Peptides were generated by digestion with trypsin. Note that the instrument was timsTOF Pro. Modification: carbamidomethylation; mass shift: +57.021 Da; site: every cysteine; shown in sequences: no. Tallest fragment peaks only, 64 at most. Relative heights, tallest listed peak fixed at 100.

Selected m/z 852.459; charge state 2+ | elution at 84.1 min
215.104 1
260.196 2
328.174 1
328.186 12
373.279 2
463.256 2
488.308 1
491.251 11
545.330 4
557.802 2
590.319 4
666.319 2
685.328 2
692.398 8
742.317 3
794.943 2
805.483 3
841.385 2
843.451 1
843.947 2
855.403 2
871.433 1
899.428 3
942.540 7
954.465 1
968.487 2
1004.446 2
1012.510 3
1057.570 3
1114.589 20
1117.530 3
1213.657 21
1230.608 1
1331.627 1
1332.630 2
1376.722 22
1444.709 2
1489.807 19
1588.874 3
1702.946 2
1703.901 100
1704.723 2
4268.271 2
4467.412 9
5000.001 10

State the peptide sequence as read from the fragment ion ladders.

Neutral precursor mass: 1702.903 Da, from m/z 852.459 at charge 2+.

y ions, from the C-terminus, starting at water plus a proton (19.018):
y2 260.196: +241.178 = a gap consistent with K + L/I
y3 373.279: +113.083 = L/I
y4 488.308: +115.029 = D
y5 545.330: +57.022 = G
y6 692.398: +147.068 = F
y7 805.483: +113.085 = L/I
y8 942.540: +137.057 = H
y9 1057.570: +115.030 = D
y10 1114.589: +57.019 = G
y11 1213.657: +99.068 = V
y12 1376.722: +163.065 = Y
y13 1489.807: +113.085 = L/I
y14 1588.874: +99.067 = V
Last y -> MH+ (whole peptide): 115.04 = D

The b series goes from the N-terminus, and its starting value is a proton (1.007):
b2 215.104: +214.097 = a gap consistent with D + V
b3 328.186: +113.082 = L/I
b4 491.251: +163.065 = Y
b5 590.319: +99.068 = V
b? 899.428: +309.109 = a stretch that the mass alone does not identify
b? 1012.510: +113.082 = L/I
b? 1331.627: +319.117 = a stretch that the mass alone does not identify
b? 1444.709: +113.082 = L/I
From the last b ion to the whole peptide (MH+, less water): 241.19 = a gap consistent with K + L/I

The steps fix DVLYVGDHLFGDL{241.178}, where a mass stands for residues that they leave open. L stands for leucine or isoleucine, which have the same mass.

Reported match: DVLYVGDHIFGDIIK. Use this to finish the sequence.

IK accounts for the 241.178 gap (calc. 241.179).
The peptide's calculated mass is 1702.893 Da.

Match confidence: confident
Peak assignments:
260.196,y2
373.279,y3
488.308,y4
545.330,y5
692.398,y6
805.483,y7
942.540,y8
1057.570,y9
1114.589,y10
557.802,y10²⁺
1213.657,y11
1376.722,y12
1489.807,y13
1588.874,y14
794.943,y14²⁺
215.104,b2
328.186,b3
491.251,b4
590.319,b5
899.428,b8
1012.510,b9
1331.627,b12
666.319,b12²⁺
1444.709,b13
463.256,y8-NH3²⁺
871.433,a8
843.451,precursor-H2O²⁺
843.947,precursor-NH3²⁺
1703.901,precursor
1332.630,b12 isotope